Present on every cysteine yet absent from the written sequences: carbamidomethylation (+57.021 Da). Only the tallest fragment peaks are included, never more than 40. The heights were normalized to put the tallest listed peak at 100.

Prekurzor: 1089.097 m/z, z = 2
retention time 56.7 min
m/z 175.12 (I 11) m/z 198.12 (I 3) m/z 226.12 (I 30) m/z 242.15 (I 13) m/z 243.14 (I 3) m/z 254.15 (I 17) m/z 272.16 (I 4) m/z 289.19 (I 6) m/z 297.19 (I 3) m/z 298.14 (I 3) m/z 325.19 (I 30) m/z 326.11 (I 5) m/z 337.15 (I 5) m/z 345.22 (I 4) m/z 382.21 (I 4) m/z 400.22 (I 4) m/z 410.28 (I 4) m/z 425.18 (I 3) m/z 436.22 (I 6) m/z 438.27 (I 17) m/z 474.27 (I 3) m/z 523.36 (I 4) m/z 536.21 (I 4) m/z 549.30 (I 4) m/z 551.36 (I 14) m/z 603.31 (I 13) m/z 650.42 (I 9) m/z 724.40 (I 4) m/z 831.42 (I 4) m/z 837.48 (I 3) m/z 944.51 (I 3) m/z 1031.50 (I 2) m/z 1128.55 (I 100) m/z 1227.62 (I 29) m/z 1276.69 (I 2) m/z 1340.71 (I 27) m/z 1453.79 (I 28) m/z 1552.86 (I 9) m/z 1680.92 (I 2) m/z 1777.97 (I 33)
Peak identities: 175.12 = y(1), 198.12 = internal QP-CO, 226.12 = internal QP, 242.15 = internal LQ, 254.15 = b(3)-H2O, 272.16 = b(3), 298.14 = internal PAE, 325.19 = internal PQV, 345.22 = y(3), 382.21 = b(4)-H2O, 400.22 = b(4), 438.27 = internal PQVL, 474.27 = y(4), 551.36 = internal PQVLL, 603.31 = y(5), 650.42 = internal PQVLLV, 724.40 = b(7), 831.42 = y(7), 837.48 = b(8), 944.51 = y(17)-H2O++, 1031.50 = y(9), 1128.55 = y(10), 1227.62 = y(11), 1340.71 = y(12), 1453.79 = y(13), 1552.86 = y(14), 1680.92 = y(15), 1777.97 = y(16)
What it could be:
1. GTLQPQVLLVPAEIDEEVAR	high, 99%
Calculated monoisotopic mass: 2176.1739 Da; Matched intensity: 90%; Bond coverage: 14 of 19; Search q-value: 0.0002; From protein: Adenosylhomocysteinase (ahcY, B5Y6W7); Observed mass: 2176.179 Da

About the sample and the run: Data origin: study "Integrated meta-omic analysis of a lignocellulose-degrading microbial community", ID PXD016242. Recorded for this sample: organism: SEM1b microbial consortium (Ruminiclostridium thermocellum, Coprothermobacter proteolyticus, Methanothermobacter thermautotrophicus and others); material: cells from culture; medium: spruce cellulose medium; time: 23 h. The digestion used trypsin. MS/MS on Q Exactive, fragmentation by HCD.